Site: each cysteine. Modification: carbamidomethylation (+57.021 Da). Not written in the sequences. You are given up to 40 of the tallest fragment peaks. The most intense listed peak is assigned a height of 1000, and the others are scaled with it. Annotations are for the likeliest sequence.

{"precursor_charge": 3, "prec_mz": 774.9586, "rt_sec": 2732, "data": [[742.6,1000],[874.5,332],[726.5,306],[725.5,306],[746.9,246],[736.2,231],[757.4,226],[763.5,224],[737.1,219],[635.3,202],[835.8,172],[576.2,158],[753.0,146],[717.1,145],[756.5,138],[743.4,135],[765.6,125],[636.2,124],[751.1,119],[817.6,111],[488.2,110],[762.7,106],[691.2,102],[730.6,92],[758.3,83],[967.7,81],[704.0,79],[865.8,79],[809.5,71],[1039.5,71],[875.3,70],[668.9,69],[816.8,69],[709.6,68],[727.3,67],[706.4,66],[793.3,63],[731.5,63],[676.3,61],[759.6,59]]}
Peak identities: 488.2: y4 | 635.3: y5 +F | 706.4: y6 +A | 793.3: y7 +S | 816.8: y15^2 | 874.5: y16^2 +D | 967.7: y18^2 +GE | 576.2: b6 | 691.2: b7 +D | 765.6: b15^2 | 809.5: b16^2 +S | 1039.5: b20^2 | 835.8: b17-H2O^2 | 742.6: p-H3PO4^3
Possible identities:
1) ACSAGEDPNGSDS(ph)SDSAFQNAR	speculative
2) ACSAGEDPNGSDSS(ph)DSAFQNAR	speculative
3) ACSAGEDPNGS(ph)DSSDSAFQNAR	speculative
4) ACSAGEDPNGSDSSDS(ph)AFQNAR	speculative
Protein match: Prickle-like protein 2 (Prickle2, Q80Y24); Protein positions: 309-330; Species: Mus musculus; Measured neutral mass: 2321.854 Da

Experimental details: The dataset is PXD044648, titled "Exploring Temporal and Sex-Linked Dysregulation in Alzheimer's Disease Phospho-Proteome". This one is from Mus musculus. Experimental condition: material: hippocampus; time: 9 months of age; extract: TiO2-enriched phosphopeptides. Proteins were proteolysed with trypsin. Instrument used: LTQ Orbitrap Elite. Fragmentation used: CID. Fragments were measured at unit resolution, so match them within 0.5 m/z.